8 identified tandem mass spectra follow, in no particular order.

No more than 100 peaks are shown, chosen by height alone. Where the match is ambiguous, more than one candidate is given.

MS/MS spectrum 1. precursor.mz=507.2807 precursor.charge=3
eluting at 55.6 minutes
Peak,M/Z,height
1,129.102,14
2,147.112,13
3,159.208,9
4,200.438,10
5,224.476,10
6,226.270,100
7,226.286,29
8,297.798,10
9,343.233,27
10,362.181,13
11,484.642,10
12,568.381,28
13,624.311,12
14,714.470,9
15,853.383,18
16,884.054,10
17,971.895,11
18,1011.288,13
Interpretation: [-17.0265]-QIHVYGDGVPKPVK
Certainty: 90%
Lower-ranked matches: none
What each peak is: 147.112 = y1+, 343.233 = y3+, 568.381 = y5+, 362.181 = b3+, 624.311 = b5+, 853.383 = b8+, 129.102 = y1-H2O+

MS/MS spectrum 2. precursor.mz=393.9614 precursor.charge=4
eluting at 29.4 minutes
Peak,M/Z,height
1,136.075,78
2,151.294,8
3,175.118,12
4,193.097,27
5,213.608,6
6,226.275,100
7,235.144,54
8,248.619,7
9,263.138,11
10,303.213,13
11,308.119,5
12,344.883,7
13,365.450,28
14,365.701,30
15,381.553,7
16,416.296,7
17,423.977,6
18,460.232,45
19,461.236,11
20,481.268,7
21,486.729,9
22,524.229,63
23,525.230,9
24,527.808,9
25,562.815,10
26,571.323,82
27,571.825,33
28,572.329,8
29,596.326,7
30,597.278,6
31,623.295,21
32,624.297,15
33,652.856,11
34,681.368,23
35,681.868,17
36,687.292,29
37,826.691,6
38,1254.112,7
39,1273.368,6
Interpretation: GGPGYSARPENALKR
Certainty: 99%
Lower-ranked matches: none
What each peak is: 175.118 = y1+, 303.213 = y2+, 416.296 = y3+, 527.808 = y9++, 571.323 = y10++, 652.856 = y11++, 681.368 = y12++, 365.450 = y13++++, 486.729 = b10++, 562.815 = y10-NH3++, 136.075 = immonium Y, 365.701 = y13++++ isotope, 571.825 = y10++ isotope, 572.329 = y10++ 2nd isotope, 681.868 = y12++ isotope

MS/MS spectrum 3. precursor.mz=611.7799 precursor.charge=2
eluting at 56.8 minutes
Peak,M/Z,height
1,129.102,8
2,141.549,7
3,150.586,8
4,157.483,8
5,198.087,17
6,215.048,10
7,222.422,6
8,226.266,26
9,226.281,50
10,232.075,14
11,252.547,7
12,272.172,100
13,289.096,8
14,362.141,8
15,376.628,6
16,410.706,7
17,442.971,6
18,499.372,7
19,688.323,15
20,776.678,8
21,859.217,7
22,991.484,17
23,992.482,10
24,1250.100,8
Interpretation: AC[+57.0215]GFVSDVDPR
Certainty: 90%
Lower-ranked matches: none
What each peak is: 272.172 = y2+, 688.323 = y6+, 991.484 = y9+, 232.075 = b2+, 289.096 = b3+, 992.482 = y9+ isotope

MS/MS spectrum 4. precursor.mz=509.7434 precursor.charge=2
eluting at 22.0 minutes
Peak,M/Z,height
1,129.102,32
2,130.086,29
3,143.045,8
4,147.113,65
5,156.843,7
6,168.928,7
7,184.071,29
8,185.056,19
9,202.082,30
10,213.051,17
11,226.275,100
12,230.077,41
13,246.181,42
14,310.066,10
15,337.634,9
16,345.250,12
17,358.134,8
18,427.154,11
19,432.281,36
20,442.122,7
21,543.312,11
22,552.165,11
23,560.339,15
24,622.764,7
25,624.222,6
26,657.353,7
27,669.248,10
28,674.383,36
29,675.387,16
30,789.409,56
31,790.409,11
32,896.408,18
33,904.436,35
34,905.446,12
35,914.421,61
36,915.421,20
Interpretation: NDDNQSVVK
Certainty: 99%
Lower-ranked matches: none
What each peak is: 147.113 = y1+, 246.181 = y2+, 345.250 = y3+, 432.281 = y4+, 560.339 = y5+, 674.383 = y6+, 789.409 = y7+, 904.436 = y8+, 230.077 = b2+, 129.102 = y1-H2O+, 130.086 = y1-NH3+, 543.312 = y5-NH3+, 657.353 = y6-NH3+, 213.051 = b2-NH3+, 442.122 = b4-NH3+, 202.082 = a2+, 358.134 = internal-DNQ, 675.387 = y6+ isotope, 790.409 = y7+ isotope, 905.446 = y8+ isotope

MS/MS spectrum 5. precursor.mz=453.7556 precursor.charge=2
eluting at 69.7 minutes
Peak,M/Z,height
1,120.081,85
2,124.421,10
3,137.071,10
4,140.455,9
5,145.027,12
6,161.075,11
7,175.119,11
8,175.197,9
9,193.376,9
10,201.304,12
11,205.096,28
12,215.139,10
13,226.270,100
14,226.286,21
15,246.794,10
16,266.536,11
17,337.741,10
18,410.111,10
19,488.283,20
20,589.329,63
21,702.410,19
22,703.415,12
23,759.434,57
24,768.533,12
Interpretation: FGLTALER
Certainty: 99%
Lower-ranked matches: none
What each peak is: 175.119 = y1+, 488.283 = y4+, 589.329 = y5+, 702.410 = y6+, 759.434 = y7+, 205.096 = b2+, 215.139 = internal-LT, 120.081 = immonium F, 703.415 = y6+ isotope

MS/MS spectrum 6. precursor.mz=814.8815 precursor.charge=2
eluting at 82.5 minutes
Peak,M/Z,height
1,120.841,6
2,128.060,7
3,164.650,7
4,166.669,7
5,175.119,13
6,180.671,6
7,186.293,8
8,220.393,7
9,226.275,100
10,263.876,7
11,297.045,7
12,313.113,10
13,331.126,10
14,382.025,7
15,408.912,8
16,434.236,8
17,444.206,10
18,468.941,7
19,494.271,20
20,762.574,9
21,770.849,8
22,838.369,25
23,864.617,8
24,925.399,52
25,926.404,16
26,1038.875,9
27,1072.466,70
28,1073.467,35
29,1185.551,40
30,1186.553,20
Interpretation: GGDTLLFSGGDDGYVR
Certainty: 90%
Lower-ranked matches: none
What each peak is: 175.119 = y1+, 494.271 = y4+, 838.369 = y8+, 925.399 = y9+, 1072.466 = y10+, 1185.551 = y11+, 331.126 = b4+, 444.206 = b5+, 313.113 = b4-H2O+, 926.404 = y9+ isotope, 1073.467 = y10+ isotope, 1186.553 = y11+ isotope

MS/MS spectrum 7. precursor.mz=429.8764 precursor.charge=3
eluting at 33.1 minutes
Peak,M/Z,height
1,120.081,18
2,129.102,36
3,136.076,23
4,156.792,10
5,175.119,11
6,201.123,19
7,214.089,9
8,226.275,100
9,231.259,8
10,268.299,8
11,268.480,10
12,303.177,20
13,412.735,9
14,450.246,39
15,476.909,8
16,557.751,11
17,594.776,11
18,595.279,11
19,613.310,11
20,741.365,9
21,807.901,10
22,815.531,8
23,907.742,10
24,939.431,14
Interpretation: VGKDM[+15.9949]QYFGAR
Certainty: 99%
Lower-ranked matches: none
What each peak is: 175.119 = y1+, 303.177 = y3+, 450.246 = y4+, 613.310 = y5+, 741.365 = y6+, 594.776 = y10++, 939.431 = y8-CH4SO+, 557.751 = y9-NH3++, 129.102 = a2+, 120.081 = immonium F, 136.076 = immonium Y, 595.279 = y10++ isotope

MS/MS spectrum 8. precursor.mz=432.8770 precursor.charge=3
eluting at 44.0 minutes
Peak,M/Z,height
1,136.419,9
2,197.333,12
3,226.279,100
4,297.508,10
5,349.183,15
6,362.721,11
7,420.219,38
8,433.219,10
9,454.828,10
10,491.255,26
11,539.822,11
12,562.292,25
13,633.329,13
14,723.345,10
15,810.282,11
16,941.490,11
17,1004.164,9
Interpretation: ATGYAEAAAAASSR
Certainty: 90%
Lower-ranked matches: none
What each peak is: 349.183 = y3+, 420.219 = y4+, 491.255 = y5+, 562.292 = y6+, 633.329 = y7+

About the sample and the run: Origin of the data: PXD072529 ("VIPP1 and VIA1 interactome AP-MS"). The study's record names Synechocystis sp. PCC 6803 and Chlamydomonas reinhardtii. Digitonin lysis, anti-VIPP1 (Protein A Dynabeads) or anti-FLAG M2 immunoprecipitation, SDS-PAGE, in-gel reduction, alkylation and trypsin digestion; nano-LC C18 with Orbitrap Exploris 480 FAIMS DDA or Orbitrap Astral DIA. The sample: extract: co-immunoprecipitation eluate, in-gel trypsin digest. Enzyme used for proteolysis: trypsin. Fragmentation type: HCD.